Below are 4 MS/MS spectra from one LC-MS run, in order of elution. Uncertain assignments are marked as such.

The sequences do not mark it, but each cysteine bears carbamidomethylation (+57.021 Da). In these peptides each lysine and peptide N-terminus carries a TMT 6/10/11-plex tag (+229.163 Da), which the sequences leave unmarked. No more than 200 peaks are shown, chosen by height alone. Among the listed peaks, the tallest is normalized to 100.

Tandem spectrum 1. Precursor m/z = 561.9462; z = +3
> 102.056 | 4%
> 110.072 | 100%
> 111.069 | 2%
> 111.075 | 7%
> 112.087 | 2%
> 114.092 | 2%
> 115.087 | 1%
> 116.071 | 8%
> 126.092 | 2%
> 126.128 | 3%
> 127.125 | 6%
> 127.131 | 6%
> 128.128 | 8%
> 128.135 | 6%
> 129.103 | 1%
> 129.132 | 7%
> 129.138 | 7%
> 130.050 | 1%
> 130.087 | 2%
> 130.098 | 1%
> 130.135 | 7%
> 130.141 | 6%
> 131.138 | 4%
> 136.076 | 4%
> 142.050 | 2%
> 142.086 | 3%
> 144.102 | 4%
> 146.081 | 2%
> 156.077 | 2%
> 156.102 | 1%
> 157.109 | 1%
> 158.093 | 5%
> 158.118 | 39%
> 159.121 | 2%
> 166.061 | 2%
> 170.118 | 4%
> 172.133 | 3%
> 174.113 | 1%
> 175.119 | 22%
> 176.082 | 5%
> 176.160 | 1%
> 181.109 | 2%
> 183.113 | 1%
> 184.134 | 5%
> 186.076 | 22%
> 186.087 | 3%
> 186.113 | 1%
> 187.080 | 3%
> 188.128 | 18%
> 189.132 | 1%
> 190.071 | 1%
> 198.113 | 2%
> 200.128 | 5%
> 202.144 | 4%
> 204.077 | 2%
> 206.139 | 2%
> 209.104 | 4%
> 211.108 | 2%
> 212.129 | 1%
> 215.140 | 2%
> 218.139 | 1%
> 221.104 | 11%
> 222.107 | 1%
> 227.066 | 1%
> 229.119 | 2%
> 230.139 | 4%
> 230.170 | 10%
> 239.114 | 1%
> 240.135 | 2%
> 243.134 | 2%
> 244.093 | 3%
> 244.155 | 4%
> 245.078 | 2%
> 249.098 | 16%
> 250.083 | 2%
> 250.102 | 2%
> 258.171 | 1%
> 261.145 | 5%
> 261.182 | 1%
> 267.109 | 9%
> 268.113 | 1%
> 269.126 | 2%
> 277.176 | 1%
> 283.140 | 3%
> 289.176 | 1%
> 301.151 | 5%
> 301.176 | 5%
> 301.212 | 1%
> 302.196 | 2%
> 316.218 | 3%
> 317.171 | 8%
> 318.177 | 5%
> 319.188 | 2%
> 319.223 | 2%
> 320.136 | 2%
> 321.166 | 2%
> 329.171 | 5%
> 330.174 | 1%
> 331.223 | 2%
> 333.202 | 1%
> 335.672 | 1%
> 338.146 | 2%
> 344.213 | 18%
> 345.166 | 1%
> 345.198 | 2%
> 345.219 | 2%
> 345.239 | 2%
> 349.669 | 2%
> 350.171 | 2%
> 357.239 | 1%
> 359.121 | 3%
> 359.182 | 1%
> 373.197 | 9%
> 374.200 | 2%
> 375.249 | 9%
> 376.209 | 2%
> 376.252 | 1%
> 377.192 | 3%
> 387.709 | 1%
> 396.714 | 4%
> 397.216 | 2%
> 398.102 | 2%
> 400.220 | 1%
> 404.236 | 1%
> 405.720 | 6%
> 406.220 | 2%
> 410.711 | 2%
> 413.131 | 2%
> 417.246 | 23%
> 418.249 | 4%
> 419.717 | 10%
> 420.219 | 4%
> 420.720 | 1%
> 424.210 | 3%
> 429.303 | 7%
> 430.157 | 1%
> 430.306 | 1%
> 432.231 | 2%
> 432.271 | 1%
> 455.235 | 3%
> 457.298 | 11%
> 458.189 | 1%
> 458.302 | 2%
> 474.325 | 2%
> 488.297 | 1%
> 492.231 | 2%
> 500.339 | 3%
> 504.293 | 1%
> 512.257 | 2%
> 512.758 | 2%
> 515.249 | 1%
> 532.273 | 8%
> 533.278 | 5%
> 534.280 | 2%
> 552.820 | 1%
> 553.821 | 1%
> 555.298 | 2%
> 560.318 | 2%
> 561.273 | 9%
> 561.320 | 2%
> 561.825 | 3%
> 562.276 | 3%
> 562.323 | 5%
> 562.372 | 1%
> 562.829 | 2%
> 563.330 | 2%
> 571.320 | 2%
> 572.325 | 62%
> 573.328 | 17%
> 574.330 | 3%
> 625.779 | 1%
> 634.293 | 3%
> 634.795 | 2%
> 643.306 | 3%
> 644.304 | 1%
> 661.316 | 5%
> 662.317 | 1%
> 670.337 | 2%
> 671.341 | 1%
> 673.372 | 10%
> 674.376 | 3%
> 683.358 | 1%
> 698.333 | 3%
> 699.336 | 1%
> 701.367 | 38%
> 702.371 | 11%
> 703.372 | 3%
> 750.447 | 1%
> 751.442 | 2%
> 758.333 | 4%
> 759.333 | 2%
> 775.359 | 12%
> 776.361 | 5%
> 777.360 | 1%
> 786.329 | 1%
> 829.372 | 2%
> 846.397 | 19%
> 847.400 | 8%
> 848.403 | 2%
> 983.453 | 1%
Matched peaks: 175.119 [y(1) +R], 417.246 [y(3) +VE[Methyl]], 532.273 [y(4) +D], 661.316 [y(5) +E], 775.359 [y(6) +N], 846.397 [y(7) +A], 983.453 [y(8) +H], 492.231 [y(8)^2], 344.213 [b(1) +N], 457.298 [b(2) +I], 572.325 [b(3) +D], 701.367 [b(4) +E], 419.717 [b(5)^2 +H], 455.235 [b(6)^2 +A], 512.257 [b(7)^2 +N], 634.293 [b(9)^2 +ED], 157.109 [y(1)-H2O], 158.093 [y(1)-NH3], 301.151 [y(2)-NH3], 400.220 [y(3)-NH3], 515.249 [y(4)-NH3], 643.306 [y(5)-H2O], 758.333 [y(6)-NH3], 829.372 [y(7)-NH3], 555.298 [b(3)-NH3], 683.358 [b(4)-H2O], 410.711 [b(5)-H2O^2], 625.779 [b(9)-NH3^2], 316.218 [a(1)], 429.303 [a(2)], 673.372 [a(4)], 181.109 [internal HA-CO], 186.087 [internal AN], 209.104 [internal HA], 215.140 [internal VE[Methyl]-CO], 227.066 [internal DE-H2O], 229.119 [internal ID], 239.114 [internal EH-CO], 243.134 [internal VE[Methyl]], 244.093 [internal NE], 245.078 [internal DE], 249.098 [internal EH-H2O], 267.109 [internal EH], 320.136 [internal EHA-H2O], 338.146 [internal EHA], 359.121 [internal NED], 430.157 [internal ANED], 458.189 [internal NEDV], 102.056 [imm(E)], 110.072 [imm(H)], 112.087 [imm(R-NH3)], 230.170 [whole tag], 126.128 [tag reporter], 127.125 [tag reporter], 127.131 [tag reporter], 128.128 [tag reporter], 128.135 [tag reporter], 129.132 [tag reporter], 129.138 [tag reporter], 130.135 [tag reporter], 130.141 [tag reporter], 131.138 [tag reporter], 111.075 [imm(H) M+1], 250.102 [internal EH-H2O M+1], 268.113 [internal EH M+1], 345.219 [b(1) M+1], 418.249 [y(3) M+1], 420.219 [b(5)^2 M+1], 420.720 [b(5)^2 M+2], 430.306 [a(2) M+1], 458.302 [b(2) M+1], 512.758 [b(7)^2 M+1], 533.278 [y(4) M+1], 534.280 [y(4) M+2], 573.328 [b(3) M+1], 574.330 [b(3) M+2], 634.795 [b(9)^2 M+1], 644.304 [y(5)-H2O M+1], 662.317 [y(5) M+1], 674.376 [a(4) M+1], 702.371 [b(4) M+1], 703.372 [b(4) M+2], 759.333 [y(6)-NH3 M+1], 776.361 [y(6) M+1], 777.360 [y(6) M+2], 847.400 [y(7) M+1], 848.403 [y(7) M+2]
What it could be: {"NIDEHANEDVE[Methyl]R": "90%"}
Modified residues: methylation on E11
Protein's organism: Mus musculus
Observed mass: 1682.817 Da
Residues whose order the peaks leave open: V10-E11

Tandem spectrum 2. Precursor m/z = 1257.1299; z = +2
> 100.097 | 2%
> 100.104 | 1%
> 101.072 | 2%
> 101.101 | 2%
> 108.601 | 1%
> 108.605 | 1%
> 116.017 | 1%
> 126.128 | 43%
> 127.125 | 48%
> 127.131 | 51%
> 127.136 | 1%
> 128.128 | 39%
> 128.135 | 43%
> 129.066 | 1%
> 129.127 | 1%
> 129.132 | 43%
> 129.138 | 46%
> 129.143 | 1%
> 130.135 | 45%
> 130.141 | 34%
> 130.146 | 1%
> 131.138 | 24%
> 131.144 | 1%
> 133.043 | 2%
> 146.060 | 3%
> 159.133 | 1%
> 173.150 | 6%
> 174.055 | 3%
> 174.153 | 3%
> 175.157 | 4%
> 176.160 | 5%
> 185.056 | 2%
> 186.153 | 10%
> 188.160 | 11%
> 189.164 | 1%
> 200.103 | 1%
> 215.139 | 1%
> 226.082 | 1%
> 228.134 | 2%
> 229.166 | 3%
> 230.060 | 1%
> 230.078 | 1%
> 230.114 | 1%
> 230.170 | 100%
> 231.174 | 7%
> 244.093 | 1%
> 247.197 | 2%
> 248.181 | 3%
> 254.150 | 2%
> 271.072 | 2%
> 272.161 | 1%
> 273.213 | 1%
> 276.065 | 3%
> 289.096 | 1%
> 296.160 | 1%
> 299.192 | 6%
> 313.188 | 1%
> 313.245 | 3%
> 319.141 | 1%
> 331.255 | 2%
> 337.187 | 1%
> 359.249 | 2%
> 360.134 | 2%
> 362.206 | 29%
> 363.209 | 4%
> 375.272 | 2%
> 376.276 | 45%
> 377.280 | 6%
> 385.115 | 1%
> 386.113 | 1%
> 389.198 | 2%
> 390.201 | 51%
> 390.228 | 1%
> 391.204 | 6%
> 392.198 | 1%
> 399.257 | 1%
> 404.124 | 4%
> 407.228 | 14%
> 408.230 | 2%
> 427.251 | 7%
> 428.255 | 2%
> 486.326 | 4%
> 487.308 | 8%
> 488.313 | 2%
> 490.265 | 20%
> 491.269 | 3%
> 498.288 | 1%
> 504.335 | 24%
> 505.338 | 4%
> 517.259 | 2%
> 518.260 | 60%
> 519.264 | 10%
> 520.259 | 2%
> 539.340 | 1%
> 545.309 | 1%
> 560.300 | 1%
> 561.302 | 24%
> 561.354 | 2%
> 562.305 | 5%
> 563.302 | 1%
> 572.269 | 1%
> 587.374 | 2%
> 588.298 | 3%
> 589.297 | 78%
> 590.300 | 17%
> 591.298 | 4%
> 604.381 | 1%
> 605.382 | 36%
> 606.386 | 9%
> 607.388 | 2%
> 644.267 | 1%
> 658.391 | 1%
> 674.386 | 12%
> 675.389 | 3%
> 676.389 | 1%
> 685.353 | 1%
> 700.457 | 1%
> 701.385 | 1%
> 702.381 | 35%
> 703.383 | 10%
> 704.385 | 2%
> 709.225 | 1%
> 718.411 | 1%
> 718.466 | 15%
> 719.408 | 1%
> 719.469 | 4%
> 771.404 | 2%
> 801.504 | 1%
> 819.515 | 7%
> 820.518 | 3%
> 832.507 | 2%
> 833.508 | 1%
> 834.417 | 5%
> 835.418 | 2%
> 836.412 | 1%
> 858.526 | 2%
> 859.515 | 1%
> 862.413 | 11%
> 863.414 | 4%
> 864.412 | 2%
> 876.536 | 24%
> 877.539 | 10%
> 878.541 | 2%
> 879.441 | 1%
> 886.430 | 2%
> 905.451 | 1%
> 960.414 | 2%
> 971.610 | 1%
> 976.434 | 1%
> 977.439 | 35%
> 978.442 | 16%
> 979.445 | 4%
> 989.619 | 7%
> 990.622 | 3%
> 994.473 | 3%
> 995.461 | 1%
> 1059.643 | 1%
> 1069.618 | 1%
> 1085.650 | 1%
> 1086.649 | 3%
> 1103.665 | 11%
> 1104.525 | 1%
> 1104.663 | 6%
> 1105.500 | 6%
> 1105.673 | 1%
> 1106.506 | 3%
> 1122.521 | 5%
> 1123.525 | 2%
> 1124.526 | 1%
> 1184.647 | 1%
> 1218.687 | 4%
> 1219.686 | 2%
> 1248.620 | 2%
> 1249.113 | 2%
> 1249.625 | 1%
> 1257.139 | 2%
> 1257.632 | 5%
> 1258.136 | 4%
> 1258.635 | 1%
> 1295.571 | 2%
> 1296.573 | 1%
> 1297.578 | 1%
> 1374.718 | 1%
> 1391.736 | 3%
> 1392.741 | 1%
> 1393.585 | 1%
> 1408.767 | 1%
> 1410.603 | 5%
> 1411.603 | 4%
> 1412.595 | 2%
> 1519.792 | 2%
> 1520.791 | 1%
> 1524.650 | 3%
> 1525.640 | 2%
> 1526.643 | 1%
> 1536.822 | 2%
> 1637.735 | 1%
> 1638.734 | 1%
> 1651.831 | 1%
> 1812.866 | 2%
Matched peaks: 376.276 [y(1) +K], 504.335 [y(2) +Q], 605.382 [y(3) +T], 718.466 [y(4) +L], 819.515 [y(5) +T], 876.536 [y(6) +G], 989.619 [y(7) +L], 1103.665 [y(8) +N], 1218.687 [y(9) +D], 1408.767 [y(10) +W[Trp->Kynurenin]], 1536.822 [y(11) +Q], 390.201 [b(1) +C], 518.260 [b(2) +Q], 589.297 [b(3) +A], 702.381 [b(4) +I], 862.413 [b(5) +C], 977.439 [b(6) +D], 1105.500 [b(7) +Q], 1295.571 [b(8) +W[Trp->Kynurenin]], 1410.603 [b(9) +D], 1524.650 [b(10) +N], 1637.735 [b(11) +L], 359.249 [y(1)-NH3], 486.326 [y(2)-H2O], 487.308 [y(2)-NH3], 587.374 [y(3)-H2O], 700.457 [y(4)-H2O], 801.504 [y(5)-H2O], 858.526 [y(6)-H2O], 859.515 [y(6)-NH3], 971.610 [y(7)-H2O], 1085.650 [y(8)-H2O], 1391.736 [y(10)-NH3], 1519.792 [y(11)-NH3], 572.269 [b(3)-NH3], 685.353 [b(4)-NH3], 960.414 [b(6)-NH3], 1393.585 [b(9)-NH3], 362.206 [a(1)], 490.265 [a(2)], 561.302 [a(3)], 674.386 [a(4)], 834.417 [a(5)], 1248.620 [prec-NH3^2], 1257.139 [prec^2], 200.103 [internal QA], 215.139 [internal TL], 228.134 [internal NL], 230.078 [internal DN], 230.114 [internal TQ], 244.093 [internal DQ], 254.150 [internal LGT-H2O], 272.161 [internal LGT], 276.065 [internal CD], 313.188 [internal QAI], 319.141 [internal QW[Trp->Kynurenin]], 404.124 [internal CDQ], 101.072 [imm(Q)], 133.043 [imm(C(cam))], 230.170 [whole tag], 126.128 [tag reporter], 127.125 [tag reporter], 127.131 [tag reporter], 127.136 [tag reporter], 128.128 [tag reporter], 128.135 [tag reporter], 129.127 [tag reporter], 129.132 [tag reporter], 129.138 [tag reporter], 129.143 [tag reporter], 130.135 [tag reporter], 130.141 [tag reporter], 130.146 [tag reporter], 131.138 [tag reporter], 131.144 [tag reporter], 231.174 [whole tag M+1], 363.209 [a(1) M+1], 377.280 [y(1) M+1], 391.204 [b(1) M+1], 488.313 [y(2)-NH3 M+1], 491.269 [a(2) M+1], 505.338 [y(2) M+1], 519.264 [b(2) M+1], 562.305 [a(3) M+1], 590.300 [b(3) M+1], 591.298 [b(3) M+2], 606.386 [y(3) M+1], 607.388 [y(3) M+2], 675.389 [a(4) M+1], 676.389 [a(4) M+2], 703.383 [b(4) M+1], 704.385 [b(4) M+2], 719.469 [y(4) M+1], 820.518 [y(5) M+1], 835.418 [a(5) M+1], 863.414 [b(5) M+1], 864.412 [b(5) M+2], 877.539 [y(6) M+1], 878.541 [y(6) M+2], 978.442 [b(6) M+1], 979.445 [b(6) M+2], 990.622 [y(7) M+1], 1104.663 [y(8) M+1], 1105.673 [y(8) M+2], 1106.506 [b(7) M+1], 1219.686 [y(9) M+1], 1249.113 [prec-NH3^2 M+1], 1249.625 [prec-NH3^2 M+2], 1257.632 [prec^2 M+1], 1258.136 [prec^2 M+2], 1258.635 [prec^2 M+3], 1296.573 [b(8) M+1], 1297.578 [b(8) M+2], 1392.741 [y(10)-NH3 M+1], 1411.603 [b(9) M+1], 1412.595 [b(9) M+2], 1520.791 [y(11)-NH3 M+1], 1638.734 [b(11) M+1]
What it could be: {"CQAICDQW[Trp->Kynurenin]DNLGTLTQK": "90%"}
Modified residues: oxidation to kynurenine on W8
Protein's organism: Mus musculus
Observed mass: 2512.245 Da
Residues whose order the peaks leave open: none

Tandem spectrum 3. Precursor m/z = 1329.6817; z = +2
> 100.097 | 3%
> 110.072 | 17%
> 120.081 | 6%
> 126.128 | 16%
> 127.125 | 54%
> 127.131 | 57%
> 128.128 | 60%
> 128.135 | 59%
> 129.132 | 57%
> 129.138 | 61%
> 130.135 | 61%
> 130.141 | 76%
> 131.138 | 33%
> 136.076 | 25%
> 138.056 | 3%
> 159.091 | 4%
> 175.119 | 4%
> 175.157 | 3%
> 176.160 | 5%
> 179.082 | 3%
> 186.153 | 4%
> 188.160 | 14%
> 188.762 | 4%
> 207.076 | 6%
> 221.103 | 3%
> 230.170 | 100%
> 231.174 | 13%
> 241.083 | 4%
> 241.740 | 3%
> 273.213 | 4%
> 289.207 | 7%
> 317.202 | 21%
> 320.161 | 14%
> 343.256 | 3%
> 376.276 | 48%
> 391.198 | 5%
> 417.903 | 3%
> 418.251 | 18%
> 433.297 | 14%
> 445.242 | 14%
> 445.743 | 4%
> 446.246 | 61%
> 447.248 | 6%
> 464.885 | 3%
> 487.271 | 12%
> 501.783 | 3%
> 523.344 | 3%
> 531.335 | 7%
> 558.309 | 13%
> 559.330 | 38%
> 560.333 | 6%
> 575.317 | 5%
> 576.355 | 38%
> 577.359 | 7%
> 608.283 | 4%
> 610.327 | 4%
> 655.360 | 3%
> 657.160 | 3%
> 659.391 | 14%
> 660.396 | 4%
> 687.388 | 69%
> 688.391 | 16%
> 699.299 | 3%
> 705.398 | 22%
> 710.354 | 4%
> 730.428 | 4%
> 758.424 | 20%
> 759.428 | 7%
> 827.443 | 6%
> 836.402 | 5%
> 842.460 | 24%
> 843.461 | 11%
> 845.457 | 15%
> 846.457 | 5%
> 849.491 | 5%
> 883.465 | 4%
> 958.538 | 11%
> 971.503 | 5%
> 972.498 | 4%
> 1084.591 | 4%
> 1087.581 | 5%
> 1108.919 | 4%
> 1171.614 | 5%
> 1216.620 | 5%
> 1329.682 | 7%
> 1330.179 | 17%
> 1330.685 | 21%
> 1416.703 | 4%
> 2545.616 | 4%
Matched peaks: 376.276 [y(1) +K], 433.297 [y(2) +G], 576.355 [y(3) +E[Methyl]], 705.398 [y(4) +E], 842.460 [y(5) +H], 971.503 [y(6) +E], 1084.591 [y(7) +L], 1171.614 [y(8) +S], 317.202 [b(1) +S], 446.246 [b(2) +E], 559.330 [b(3) +L], 687.388 [b(4) +Q], 758.424 [b(5) +A], 845.457 [b(6) +S], 958.538 [b(7) +L], 1087.581 [b(8) +E], 1216.620 [b(9) +E], 1416.703 [b(11) +AE], 827.443 [b(6)-H2O], 289.207 [a(1)], 418.251 [a(2)], 531.335 [a(3)], 659.391 [a(4)], 730.428 [a(5)], 1329.682 [prec^2], 110.072 [imm(H)], 230.170 [whole tag], 126.128 [tag reporter], 127.125 [tag reporter], 127.131 [tag reporter], 128.128 [tag reporter], 128.135 [tag reporter], 129.132 [tag reporter], 129.138 [tag reporter], 130.135 [tag reporter], 130.141 [tag reporter], 131.138 [tag reporter], 231.174 [whole tag M+1], 447.248 [b(2) M+1], 560.333 [b(3) M+1], 577.359 [y(3) M+1], 660.396 [a(4) M+1], 688.391 [b(4) M+1], 759.428 [b(5) M+1], 843.461 [y(5) M+1], 846.457 [b(6) M+1], 972.498 [y(6) M+1], 1330.179 [prec^2 M+1], 1330.685 [prec^2 M+2]
What it could be: {"SELQASLEEAEASLEHEE[Methyl]GK": "90%"}
Modified residues: methylation on E18
Protein's organism: Mus musculus
Observed mass: 2657.349 Da
Residues whose order the peaks leave open: A10-E11

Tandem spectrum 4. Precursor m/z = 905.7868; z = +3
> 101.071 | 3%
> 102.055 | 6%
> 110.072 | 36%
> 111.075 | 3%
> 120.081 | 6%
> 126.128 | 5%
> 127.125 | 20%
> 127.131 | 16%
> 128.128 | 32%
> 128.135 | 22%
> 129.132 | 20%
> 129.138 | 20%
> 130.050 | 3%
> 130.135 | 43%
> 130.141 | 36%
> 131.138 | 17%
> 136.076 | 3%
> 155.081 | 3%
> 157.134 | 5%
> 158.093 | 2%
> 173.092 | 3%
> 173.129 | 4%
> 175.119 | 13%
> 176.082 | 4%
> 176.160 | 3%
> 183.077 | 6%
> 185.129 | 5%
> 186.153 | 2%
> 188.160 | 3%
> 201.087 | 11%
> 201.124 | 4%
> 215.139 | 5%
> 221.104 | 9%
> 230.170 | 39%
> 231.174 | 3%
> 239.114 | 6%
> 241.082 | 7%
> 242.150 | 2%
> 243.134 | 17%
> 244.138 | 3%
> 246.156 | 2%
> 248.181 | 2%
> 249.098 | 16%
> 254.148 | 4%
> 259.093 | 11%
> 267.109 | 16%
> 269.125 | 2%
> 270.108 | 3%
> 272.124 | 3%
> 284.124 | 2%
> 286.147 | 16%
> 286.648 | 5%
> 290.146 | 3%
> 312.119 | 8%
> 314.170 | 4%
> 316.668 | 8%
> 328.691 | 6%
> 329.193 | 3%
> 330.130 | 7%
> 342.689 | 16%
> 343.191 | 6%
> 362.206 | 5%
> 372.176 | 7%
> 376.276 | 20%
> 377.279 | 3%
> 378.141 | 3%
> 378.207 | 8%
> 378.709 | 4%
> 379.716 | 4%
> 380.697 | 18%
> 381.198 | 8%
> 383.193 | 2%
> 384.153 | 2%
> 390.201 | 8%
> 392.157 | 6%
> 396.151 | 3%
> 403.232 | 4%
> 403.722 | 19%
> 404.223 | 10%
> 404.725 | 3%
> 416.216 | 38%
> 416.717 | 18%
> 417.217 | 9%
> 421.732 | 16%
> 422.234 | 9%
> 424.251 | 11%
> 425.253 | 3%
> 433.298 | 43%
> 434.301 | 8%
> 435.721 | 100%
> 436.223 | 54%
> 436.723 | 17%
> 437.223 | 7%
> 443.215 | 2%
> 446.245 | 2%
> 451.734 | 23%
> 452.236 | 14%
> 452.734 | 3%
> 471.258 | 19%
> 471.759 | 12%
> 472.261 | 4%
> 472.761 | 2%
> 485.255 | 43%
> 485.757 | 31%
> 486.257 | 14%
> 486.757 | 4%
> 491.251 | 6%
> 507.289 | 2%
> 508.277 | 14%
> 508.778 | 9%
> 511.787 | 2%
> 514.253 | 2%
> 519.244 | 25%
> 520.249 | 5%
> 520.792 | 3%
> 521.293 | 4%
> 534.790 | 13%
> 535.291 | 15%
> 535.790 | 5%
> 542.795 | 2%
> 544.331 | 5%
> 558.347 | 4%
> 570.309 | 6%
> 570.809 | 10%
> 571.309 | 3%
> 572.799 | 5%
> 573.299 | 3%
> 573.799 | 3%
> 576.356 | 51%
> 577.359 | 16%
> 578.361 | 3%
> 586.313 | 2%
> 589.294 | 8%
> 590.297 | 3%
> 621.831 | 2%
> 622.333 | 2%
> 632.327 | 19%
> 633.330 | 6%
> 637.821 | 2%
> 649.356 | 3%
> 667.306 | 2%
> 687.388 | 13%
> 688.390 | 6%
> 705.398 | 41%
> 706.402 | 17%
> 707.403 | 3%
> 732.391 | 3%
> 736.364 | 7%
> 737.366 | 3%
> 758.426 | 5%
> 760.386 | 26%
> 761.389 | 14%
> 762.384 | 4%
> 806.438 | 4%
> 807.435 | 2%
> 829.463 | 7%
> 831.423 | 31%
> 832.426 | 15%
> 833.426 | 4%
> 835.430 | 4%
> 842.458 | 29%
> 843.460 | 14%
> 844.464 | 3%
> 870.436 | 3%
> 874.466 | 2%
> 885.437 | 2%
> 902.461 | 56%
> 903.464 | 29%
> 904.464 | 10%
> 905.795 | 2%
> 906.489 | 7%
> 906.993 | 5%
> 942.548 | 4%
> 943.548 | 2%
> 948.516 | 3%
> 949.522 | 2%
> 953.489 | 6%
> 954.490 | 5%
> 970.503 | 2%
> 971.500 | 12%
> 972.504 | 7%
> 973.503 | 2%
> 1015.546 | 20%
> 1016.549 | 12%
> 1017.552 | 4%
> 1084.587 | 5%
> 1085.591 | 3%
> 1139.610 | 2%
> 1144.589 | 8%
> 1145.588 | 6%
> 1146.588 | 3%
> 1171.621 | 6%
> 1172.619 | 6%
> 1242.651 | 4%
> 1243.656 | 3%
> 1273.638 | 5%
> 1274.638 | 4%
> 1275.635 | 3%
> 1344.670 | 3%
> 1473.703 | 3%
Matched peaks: 376.276 [y(1) +K], 433.298 [y(2) +G], 576.356 [y(3) +E[Methyl]], 705.398 [y(4) +E], 842.458 [y(5) +H], 421.732 [y(5)^2], 971.500 [y(6) +E], 1084.587 [y(7) +L], 542.795 [y(7)^2], 1171.621 [y(8) +S], 586.313 [y(8)^2], 1242.651 [y(9) +A], 621.831 [y(9)^2], 390.201 [b(1) +C], 519.244 [b(2) +E], 632.327 [b(3) +L], 760.386 [b(4) +Q], 831.423 [b(5) +A], 902.461 [b(6) +A], 1015.546 [b(7) +L], 1144.589 [b(8) +E], 1273.638 [b(9) +E], 1344.670 [b(10) +A], 1473.703 [b(11) +E], 558.347 [y(3)-H2O], 687.388 [y(4)-H2O], 953.489 [y(6)-H2O], 885.437 [b(6)-NH3], 362.206 [a(1)], 491.251 [a(2)], 732.391 [a(4)], 874.466 [a(6)], 905.795 [prec^3], 157.134 [internal AL-CO], 173.092 [internal EA-CO], 173.129 [internal SL-CO], 183.077 [internal EA-H2O], 185.129 [internal AL], 201.087 [internal EA], 201.124 [internal SL], 215.139 [internal EL-CO], 239.114 [internal EH-CO], 241.082 [internal EE-H2O], 242.150 [internal LQ], 243.134 [internal EL], 249.098 [internal EH-H2O], 259.093 [internal EE], 267.109 [internal EH], 272.124 [internal AEA], 312.119 [internal EEA-H2O], 314.170 [internal ALE], 330.130 [internal EEA], 372.176 [internal LEE], 378.141 [internal EHE-H2O], 396.151 [internal EHE], 443.215 [internal ALEE], 101.071 [imm(Q)], 102.055 [imm(E)], 110.072 [imm(H)], 230.170 [whole tag], 126.128 [tag reporter], 127.125 [tag reporter], 127.131 [tag reporter], 128.128 [tag reporter], 128.135 [tag reporter], 129.132 [tag reporter], 129.138 [tag reporter], 130.135 [tag reporter], 130.141 [tag reporter], 131.138 [tag reporter], 111.075 [imm(H) M+1], 231.174 [whole tag M+1], 244.138 [internal EL M+1], 377.279 [y(1) M+1], 422.234 [y(5)^2 M+1], 434.301 [y(2) M+1], 520.249 [b(2) M+1], 577.359 [y(3) M+1], 578.361 [y(3) M+2], 622.333 [y(9)^2 M+1], 633.330 [b(3) M+1], 688.390 [y(4)-H2O M+1], 706.402 [y(4) M+1], 707.403 [y(4) M+2], 761.389 [b(4) M+1], 832.426 [b(5) M+1], 833.426 [b(5) M+2], 843.460 [y(5) M+1], 844.464 [y(5) M+2], 903.464 [b(6) M+1], 904.464 [b(6) M+2], 954.490 [y(6)-H2O M+1], 972.504 [y(6) M+1], 973.503 [y(6) M+2], 1016.549 [b(7) M+1], 1017.552 [b(7) M+2], 1085.591 [y(7) M+1], 1145.588 [b(8) M+1], 1146.588 [b(8) M+2], 1172.619 [y(8) M+1], 1243.656 [y(9) M+1], 1274.638 [b(9) M+1], 1275.635 [b(9) M+2]
What it could be: {"CELQAALEEAEASLEHEE[Methyl]GK": "45%", "CEIQAALEEAEASLEHEE[Methyl]GK": "45%"}
Observed mass: 2714.339 Da

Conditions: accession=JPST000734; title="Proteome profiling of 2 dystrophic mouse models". Sample species: Mus musculus. Sample details: strain: C57BL/6 background; material: tibialis anterior muscle; health: mixed: healthy and Duchenne muscular dystrophy models; time: 16 weeks of age; multiplexed genotypes: wild type, mdx, mdx52 (3 mice each); fraction: IEF fraction 31. Digestion was done with trypsin. Fragmentation was carried out by HCD, with Q Exactive as the instrument.